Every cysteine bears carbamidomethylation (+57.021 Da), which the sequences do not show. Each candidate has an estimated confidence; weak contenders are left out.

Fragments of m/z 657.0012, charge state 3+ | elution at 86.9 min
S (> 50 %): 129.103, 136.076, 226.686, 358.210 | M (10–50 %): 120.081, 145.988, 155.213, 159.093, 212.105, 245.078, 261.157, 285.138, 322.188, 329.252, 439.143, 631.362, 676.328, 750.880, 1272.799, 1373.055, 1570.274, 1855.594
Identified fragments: {"imm(F)": 120.081, "y1-H2O": 129.103, "imm(W)": 159.093, "y2": 261.157, "b3": 322.188, "y3": 358.210, "b11++": 676.328, "y12++": 750.880}
Possible sequences:
* LAHFAWISHQCFLPNK, 0.90
PTMs: only the fixed ones
Molecular formula: C93H133N25O21S
Theoretical neutral mass: 1967.9829 Da
Precursor error: -0.6 ppm
Matched intensity: 37%
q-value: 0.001
Organism: Homo sapiens
Precursor neutral mass: 1967.982 Da
Residues the ladder does not order: L1-H3, A5-C11, F12-L13, N15-K16

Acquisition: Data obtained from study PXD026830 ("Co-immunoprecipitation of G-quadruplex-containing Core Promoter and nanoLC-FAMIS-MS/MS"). Taxon: Homo sapiens. Sample details: strain: HEK293T; material: nuclear extract; extract: pull-down with biotinylated G4-containing core promoter DNA; treatment: vehicle (DMSO). The peptides come from proteins digested with trypsin. The instrument was Orbitrap Exploris 480, and the fragmentation method was HCD.